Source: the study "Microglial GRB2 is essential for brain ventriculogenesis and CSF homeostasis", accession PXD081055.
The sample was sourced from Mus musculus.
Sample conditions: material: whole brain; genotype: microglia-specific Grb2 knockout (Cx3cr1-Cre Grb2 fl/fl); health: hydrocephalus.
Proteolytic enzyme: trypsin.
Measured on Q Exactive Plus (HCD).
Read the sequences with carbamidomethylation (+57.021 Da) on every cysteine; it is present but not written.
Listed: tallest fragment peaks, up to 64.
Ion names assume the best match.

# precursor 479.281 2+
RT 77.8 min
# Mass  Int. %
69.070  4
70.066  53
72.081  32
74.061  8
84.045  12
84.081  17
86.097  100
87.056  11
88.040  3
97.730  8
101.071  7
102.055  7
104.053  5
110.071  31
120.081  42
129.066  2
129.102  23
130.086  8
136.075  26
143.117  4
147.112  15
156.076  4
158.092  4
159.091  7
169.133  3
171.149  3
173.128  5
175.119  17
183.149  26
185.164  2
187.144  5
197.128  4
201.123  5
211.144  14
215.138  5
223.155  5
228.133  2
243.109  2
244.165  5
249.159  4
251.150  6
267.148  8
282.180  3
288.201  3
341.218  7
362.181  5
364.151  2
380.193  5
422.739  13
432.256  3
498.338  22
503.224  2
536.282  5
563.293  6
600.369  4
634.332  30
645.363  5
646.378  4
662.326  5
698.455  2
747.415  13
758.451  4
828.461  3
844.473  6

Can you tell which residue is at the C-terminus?
That is arginine (R).

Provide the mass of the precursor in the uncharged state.
The value is 956.547 Da, the product of (m/z − 1.00728) and 2.

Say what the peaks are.
175.119 is y1, 288.201 is y2, 432.256 is y4, 563.293 is y5, 634.332 is y6, 747.415 is y7, 844.473 is y8, 422.739 is y8++, 211.144 is b2, 158.092 is y1-NH3, 183.149 is a2, 282.180 is int. PIA, 70.066 is P immonium, 86.097 is L/I immonium, 104.053 is M immonium

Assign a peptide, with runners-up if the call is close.
IPIAMSGIR
Confidence: 99%

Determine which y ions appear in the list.
y1, y2, y4, y5, y6, y7 and y8.